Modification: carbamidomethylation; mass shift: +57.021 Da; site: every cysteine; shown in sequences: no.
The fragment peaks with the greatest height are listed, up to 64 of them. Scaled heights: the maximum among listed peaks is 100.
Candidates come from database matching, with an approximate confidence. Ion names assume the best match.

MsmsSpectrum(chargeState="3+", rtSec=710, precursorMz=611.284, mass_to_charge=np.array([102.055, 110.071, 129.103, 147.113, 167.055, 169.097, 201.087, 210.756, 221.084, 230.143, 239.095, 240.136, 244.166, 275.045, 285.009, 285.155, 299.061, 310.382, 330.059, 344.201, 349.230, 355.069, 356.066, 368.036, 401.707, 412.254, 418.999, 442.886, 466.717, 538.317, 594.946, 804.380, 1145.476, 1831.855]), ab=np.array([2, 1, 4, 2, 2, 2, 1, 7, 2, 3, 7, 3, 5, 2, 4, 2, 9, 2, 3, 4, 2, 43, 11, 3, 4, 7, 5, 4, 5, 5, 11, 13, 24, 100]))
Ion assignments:
y3^2 +RQR 230.143
y5^2 +ID 344.201
y6^2 +D 401.707
b9 1145.476
Imm-E 102.055
Candidate peptides: {"RLEEEEEDDIDRQR": "toss-up"}
Neutral mass: 1830.830 Da

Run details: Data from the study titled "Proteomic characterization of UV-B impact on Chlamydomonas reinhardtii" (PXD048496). Material from Chlamydomonas reinhardtii was analysed. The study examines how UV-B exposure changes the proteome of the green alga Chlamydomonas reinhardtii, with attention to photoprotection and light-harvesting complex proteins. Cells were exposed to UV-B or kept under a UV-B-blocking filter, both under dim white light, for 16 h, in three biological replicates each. Proteolysis: trypsin. Acquired on Q Exactive HF.